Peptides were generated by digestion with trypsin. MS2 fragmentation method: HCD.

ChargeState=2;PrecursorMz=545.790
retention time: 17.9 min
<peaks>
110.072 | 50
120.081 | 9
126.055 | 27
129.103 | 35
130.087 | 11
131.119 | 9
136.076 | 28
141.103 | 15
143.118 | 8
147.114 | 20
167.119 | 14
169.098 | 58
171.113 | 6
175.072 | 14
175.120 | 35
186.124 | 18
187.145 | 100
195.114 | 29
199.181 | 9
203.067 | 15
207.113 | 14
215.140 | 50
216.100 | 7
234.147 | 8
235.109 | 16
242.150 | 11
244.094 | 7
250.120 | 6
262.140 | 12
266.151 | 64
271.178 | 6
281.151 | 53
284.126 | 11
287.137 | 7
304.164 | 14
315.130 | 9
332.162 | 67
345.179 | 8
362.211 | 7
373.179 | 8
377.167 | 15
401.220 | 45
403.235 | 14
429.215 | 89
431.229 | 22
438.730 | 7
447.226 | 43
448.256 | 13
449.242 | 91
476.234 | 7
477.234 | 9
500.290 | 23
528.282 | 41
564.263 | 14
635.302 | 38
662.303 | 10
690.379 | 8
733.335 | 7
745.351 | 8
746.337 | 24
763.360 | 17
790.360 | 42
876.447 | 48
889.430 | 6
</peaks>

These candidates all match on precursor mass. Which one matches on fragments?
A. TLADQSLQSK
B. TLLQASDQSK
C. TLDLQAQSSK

Choose B, TLLQASDQSK.

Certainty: 0.99
Annotated peaks: 129.103 (y1-H2O); 130.087 (y1-NH3); 147.114 (y1); 187.145 (a2); 215.140 (b2); 234.147 (y2); 287.137 (QAS internal); 345.179 (y3-NH3); 362.211 (y3); 373.179 (y7-H2O++); 438.730 (y8++); 477.234 (y4); 564.263 (y5); 635.302 (y6); 745.351 (y7-H2O); 746.337 (y7-NH3); 763.360 (y7); 876.447 (y8)